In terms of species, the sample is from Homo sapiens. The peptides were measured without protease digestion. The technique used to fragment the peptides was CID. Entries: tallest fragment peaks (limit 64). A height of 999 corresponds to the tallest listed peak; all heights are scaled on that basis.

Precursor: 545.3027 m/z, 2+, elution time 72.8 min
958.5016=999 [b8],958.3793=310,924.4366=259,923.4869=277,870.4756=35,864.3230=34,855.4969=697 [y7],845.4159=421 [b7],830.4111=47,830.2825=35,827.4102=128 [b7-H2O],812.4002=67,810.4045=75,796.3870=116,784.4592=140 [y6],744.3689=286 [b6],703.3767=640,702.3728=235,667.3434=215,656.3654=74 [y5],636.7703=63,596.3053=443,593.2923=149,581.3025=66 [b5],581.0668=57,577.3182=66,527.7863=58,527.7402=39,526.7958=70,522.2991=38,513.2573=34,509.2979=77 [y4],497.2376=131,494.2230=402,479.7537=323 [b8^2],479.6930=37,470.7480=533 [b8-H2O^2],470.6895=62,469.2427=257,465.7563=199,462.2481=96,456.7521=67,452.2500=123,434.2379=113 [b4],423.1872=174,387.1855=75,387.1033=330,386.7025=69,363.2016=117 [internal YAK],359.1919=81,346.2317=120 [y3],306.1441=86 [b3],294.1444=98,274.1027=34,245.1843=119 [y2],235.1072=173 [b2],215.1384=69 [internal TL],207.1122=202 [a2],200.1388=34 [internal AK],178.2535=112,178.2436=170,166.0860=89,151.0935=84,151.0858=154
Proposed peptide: AYAKFYTLL, probability 0.99
Modifications: none
Theoretical neutral mass: 1088.5906 Da
Precursor mass error: +0.2 ppm
Cleavages seen: 7 of 8
Protein: DENN domain-containing protein 4C (DENND4C, Q5VZ89)
Measured neutral mass: 1088.591 Da
Apparently also in the isolation window: IYGYVAEQF, charge 2, m/z 545.27; its peaks: y1 166.0860, y2 294.1444, y3 423.1872, y4 494.2230, b4 497.2376, y5 593.2923, b5 596.3053, b6 667.3434, b7 796.3870